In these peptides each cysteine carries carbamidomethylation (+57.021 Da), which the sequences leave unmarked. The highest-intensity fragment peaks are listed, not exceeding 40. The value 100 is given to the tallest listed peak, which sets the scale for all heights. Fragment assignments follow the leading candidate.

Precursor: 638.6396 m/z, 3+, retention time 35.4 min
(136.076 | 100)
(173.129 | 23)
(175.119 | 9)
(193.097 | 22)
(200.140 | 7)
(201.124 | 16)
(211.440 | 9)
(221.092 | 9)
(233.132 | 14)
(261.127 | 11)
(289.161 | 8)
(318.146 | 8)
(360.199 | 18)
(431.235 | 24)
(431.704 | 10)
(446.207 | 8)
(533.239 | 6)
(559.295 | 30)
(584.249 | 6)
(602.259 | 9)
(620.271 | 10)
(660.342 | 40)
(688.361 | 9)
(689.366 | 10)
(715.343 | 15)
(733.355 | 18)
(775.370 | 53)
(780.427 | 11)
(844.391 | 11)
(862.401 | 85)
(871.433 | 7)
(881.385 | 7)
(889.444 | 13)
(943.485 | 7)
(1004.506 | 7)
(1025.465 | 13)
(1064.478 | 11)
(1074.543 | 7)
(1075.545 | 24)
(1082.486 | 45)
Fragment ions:
y1 +R: 175.119
y2 +N: 289.161
y3 +A: 360.199
y4 +A: 431.235
y5 +Q: 559.295
y6 +T: 660.342
y7 +N[+0.9840]: 775.370
y8 +S: 862.401
y8^2+: 431.704
y9 +Y: 1025.465
y10 +G: 1082.486
b2 +M[+15.9949]L: 261.127
b3 +G: 318.146
b4 +Q: 446.207
b5 +S: 533.239
b6 +S: 620.271
b7 +L: 733.355
b9 +VG: 889.444
y8-H2O: 844.391
y10-H2O: 1064.478
b6-H2O: 602.259
b7-H2O: 715.343
b9-H2O: 871.433
b11-CH4SO: 1075.545
a2: 233.132
internal SL-CO: 173.129
internal GY-CO: 193.097
internal SL: 201.124
internal GY: 221.092
imm. Y: 136.076
Hits:
1) M[+15.9949]LGQSSLVGYSN[+0.9840]TQAANR - secure, 99%
Error: +1.1 ppm
Share of listed intensity explained: 89%
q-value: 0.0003
Protein: Phycobilisome 8.9 kDa linker polypeptide, phycocyanin-associated, rod (cpcD, P73202)
Residues: 1-18
Taxon: Synechocystis sp.
Observed mass: 1912.897 Da
Residues whose order the peaks leave open: M1-L2

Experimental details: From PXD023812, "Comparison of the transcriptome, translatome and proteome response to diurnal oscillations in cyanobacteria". The sample was taken from Synechocystis sp. PCC 6803 substr. GT-I. The sample: strain: PCC 6803 substrain GT-I; material: cells; medium: BG-11; setting: turbidostat photobioreactor, artificial day-night light regime, 7% CO2. Protease for the digest: trypsin. Recorded with HCD fragmentation (instrument: Q Exactive HF).